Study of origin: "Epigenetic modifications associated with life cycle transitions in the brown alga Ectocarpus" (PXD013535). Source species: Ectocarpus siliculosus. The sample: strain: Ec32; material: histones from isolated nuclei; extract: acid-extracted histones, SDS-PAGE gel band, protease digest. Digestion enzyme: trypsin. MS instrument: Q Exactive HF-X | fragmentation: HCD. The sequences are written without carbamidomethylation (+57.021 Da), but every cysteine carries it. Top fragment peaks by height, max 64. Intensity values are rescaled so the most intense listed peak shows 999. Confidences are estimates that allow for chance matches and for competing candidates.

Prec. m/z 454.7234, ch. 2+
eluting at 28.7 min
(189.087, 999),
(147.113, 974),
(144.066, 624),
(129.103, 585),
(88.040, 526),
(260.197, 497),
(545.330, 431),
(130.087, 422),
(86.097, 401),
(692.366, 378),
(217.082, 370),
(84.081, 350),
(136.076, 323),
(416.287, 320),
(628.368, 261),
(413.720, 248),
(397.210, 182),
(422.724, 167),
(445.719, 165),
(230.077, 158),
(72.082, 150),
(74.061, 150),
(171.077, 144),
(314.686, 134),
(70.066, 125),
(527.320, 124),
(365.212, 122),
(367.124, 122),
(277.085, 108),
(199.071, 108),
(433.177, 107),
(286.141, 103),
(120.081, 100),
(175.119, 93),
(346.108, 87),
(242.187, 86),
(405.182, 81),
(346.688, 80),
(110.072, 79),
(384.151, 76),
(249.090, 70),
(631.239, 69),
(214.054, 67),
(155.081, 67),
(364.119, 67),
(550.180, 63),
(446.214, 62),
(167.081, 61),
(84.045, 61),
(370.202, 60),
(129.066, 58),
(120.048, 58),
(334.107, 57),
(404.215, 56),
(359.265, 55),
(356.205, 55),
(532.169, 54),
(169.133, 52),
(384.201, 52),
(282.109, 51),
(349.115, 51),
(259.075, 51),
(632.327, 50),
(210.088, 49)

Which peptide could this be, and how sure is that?
#1 DTM[Oxidation]EGVLK: 99%

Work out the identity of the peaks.
72.082: imm(V), 74.061: imm(T), 84.045: imm(E-H2O), 84.081: imm(K-NH3), 86.097: imm(L/I), 88.040: a1, 129.103: y1-H2O, 130.087: y1-NH3, 147.113: y1, 189.087: a2, 199.071: b2-H2O, 217.082: b2, 242.187: y2-H2O, 249.090: internal-TM[Oxidation], 259.075: internal-M[Oxidation]E-H2O, 260.197: y2, 277.085: internal-M[Oxidation]E, 286.141: internal-EGV, 314.686: y6-CH4SO 2+, 334.107: internal-M[Oxidation]EG, 346.108: b3-H2O, 346.688: y6 2+, 359.265: y3, 364.119: b3, 365.212: y7-CH4SO 2+, 397.210: y7 2+, 416.287: y4, 422.724: p-CH4SO 2+, 433.177: internal-M[Oxidation]EGV, 445.719: p-H2O 2+, 446.214: p-NH3 2+, 527.320: y5-H2O, 532.169: b5-H2O, 545.330: y5, 550.180: b5, 628.368: y6-CH4SO, 631.239: b6-H2O, 692.366: y6

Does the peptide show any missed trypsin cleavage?
No site was missed.

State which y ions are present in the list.
y1, y2, y3, y4, y5, y6 and y7.

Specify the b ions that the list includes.
b2, b3 and b5.